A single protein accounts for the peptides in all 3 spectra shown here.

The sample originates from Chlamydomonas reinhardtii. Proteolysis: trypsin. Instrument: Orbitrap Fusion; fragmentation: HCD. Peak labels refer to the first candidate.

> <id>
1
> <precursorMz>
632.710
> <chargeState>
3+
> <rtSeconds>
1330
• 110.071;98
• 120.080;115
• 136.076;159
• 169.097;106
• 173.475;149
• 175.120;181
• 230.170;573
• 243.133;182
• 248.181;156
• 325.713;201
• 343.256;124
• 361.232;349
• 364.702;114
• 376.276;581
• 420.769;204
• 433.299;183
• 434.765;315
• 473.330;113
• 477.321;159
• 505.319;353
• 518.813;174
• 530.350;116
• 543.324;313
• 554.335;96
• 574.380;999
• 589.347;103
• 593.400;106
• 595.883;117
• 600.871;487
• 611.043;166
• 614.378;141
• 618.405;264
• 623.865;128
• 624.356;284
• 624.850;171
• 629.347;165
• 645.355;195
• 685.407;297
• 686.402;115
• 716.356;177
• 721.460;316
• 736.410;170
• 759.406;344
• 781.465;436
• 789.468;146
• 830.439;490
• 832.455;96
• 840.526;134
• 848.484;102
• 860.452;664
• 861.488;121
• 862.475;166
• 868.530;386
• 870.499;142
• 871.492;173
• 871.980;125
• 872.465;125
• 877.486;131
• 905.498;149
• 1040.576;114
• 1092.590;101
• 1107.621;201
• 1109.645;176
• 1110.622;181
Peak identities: y1 = 376.276; y2 = 477.321; y3 = 574.380; y5 = 789.468; y10²⁺ = 623.865; b1 = 343.256; b3 = 593.400; b4²⁺ = 325.713; b5 = 721.460; b5²⁺ = 361.232; b6 = 868.530; b6²⁺ = 434.765; b8²⁺ = 518.813; b9²⁺ = 554.335; y4-NH3 = 685.407; H immonium = 110.071; F immonium = 120.080; whole tag = 230.170
Possible peptides:
1. [TMT6plex]-LLHGAFPAASQPTK[TMT6plex] | 0.99

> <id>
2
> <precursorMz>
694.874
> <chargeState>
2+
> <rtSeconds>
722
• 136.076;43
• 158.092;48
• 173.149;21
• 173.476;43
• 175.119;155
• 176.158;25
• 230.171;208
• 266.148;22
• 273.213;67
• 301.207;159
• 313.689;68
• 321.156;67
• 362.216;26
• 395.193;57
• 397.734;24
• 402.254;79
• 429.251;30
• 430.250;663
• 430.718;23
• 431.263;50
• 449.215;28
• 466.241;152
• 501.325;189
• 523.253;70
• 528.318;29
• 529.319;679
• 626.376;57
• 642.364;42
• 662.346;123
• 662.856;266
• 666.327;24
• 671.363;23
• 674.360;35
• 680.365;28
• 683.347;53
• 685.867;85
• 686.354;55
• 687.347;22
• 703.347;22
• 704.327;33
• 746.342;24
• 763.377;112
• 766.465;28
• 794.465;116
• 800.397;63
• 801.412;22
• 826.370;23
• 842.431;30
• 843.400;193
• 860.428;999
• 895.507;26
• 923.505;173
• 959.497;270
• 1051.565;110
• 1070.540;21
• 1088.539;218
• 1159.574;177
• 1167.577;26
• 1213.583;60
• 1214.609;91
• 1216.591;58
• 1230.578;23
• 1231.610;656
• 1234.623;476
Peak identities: y1 = 175.119; y3 = 466.241; y5 = 666.327; y6 = 763.377; y7 = 860.428; y7²⁺ = 430.718; y8 = 959.497; y9 = 1088.539; b1 = 301.207; b2 = 430.250; b3 = 529.319; b4 = 626.376; b6 = 794.465; b7 = 923.505; b8 = 1051.565; y1-NH3 = 158.092; y2-NH3 = 321.156; y3-NH3 = 449.215; y6-NH3 = 746.342; y7-NH3 = 843.400; a1 = 273.213; a2 = 402.254; a3 = 501.325; a6 = 766.465; a7 = 895.507; parent-H2O²⁺ = 685.867; parent-NH3²⁺ = 686.354; internal PPAE = 395.193; internal PPAEQ = 523.253; Y immonium = 136.076; whole tag = 230.171
Possible peptides:
1. [TMT6plex]-AEVPPAEQYR | 0.99

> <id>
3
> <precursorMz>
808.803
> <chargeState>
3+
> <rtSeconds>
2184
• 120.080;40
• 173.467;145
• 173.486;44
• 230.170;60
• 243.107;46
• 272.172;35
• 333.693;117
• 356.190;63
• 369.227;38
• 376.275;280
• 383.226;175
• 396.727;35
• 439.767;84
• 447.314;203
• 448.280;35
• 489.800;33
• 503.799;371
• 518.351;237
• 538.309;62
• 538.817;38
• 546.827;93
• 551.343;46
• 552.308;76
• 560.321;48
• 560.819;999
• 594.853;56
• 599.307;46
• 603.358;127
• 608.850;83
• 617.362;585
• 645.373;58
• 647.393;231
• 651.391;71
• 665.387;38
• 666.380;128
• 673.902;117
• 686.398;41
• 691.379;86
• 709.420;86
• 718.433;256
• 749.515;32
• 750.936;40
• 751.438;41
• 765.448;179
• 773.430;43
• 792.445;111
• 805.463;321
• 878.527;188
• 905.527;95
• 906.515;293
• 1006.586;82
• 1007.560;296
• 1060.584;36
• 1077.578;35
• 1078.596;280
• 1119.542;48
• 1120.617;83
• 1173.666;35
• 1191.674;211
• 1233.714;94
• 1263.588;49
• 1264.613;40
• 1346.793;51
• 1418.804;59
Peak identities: y1 = 376.275; y2 = 447.314; y3 = 518.351; y4 = 647.393; y5 = 718.433; y6 = 805.463; y7 = 906.515; y8 = 1007.560; y9 = 1078.596; y10 = 1191.674; y12 = 1418.804; b3 = 551.343; b4 = 666.380; b4²⁺ = 333.693; b5 = 765.448; b5²⁺ = 383.226; b6 = 878.527; b6²⁺ = 439.767; b7 = 1006.586; b7²⁺ = 503.799; b8 = 1120.617; b8²⁺ = 560.819; b9 = 1233.714; b9²⁺ = 617.362; b10 = 1346.793; b10²⁺ = 673.902; b11²⁺ = 709.420; y9-H2O = 1060.584; y10-H2O = 1173.666; b8-NH3²⁺ = 552.308; b9-NH3²⁺ = 608.850; b10-NH3²⁺ = 665.387; b12-H2O²⁺ = 750.936; b12-NH3²⁺ = 751.438; internal QN = 243.107; internal LQN = 356.190; whole tag = 230.170
Possible peptides:
1. [TMT6plex]-ALHDVLQNIIATTSAEAAK[TMT6plex] | 0.99

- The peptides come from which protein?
  Clathrin adaptor alpha/beta/gamma-adaptin appendage Ig-like subdomain domain-containing protein (CHLRE_12g488850v5, A0A2K3D282).

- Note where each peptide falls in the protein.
  ALHDVLQNIIATTSAEAAK (281-299), AEVPPAEQYR (531-540), LLHGAFPAASQPTK (541-554).

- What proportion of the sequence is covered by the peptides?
  43 out of 1162 residues (4%).